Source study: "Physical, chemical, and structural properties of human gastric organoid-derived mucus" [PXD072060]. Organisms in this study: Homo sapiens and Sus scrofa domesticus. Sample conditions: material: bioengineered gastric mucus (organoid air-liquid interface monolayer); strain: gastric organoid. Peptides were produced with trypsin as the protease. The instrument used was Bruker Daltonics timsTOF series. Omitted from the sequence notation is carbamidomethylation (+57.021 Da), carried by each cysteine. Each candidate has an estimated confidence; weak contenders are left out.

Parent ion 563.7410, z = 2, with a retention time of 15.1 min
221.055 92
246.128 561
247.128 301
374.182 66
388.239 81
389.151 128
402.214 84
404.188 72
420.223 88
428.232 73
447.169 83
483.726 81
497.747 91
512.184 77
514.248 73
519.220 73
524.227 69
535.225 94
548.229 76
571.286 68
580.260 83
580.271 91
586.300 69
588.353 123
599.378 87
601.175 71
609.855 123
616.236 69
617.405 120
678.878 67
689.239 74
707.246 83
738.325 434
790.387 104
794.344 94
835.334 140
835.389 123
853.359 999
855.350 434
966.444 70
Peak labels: y7 853.359; a2 246.128; y6 738.325; y7-H2O 835.334; b3 389.151; y3 420.223; y4 580.260; b6 707.246; y8++ 483.726; b6-H2O 689.239; y8 966.444
Candidate sequences:
1. CIDGTCICK (0.99)
Modifications: only the fixed ones
Theoretical neutral mass: 1125.4617 Da
Mass error: +5.1 ppm
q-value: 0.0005
Order not fixed by the main ion series: G4-T5, I7-K9